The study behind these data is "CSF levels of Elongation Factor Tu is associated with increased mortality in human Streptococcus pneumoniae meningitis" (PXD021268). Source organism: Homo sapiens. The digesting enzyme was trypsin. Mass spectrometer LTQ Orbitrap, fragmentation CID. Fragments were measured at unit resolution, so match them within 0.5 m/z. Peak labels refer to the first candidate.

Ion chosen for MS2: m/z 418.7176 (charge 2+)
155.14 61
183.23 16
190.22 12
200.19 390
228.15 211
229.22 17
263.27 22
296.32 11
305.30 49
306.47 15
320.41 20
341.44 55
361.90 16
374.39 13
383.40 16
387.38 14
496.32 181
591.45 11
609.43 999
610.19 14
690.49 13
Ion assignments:
200.19,a(2)
228.15,b(2)
305.30,y(5)(2+)
341.44,b(3)
496.32,y(4)
609.43,y(5)
Peptide: QVISFDK
How sure: 0.70
Also possible: QVLFDSK (confidence 0.25)
Observed mass: 835.421 Da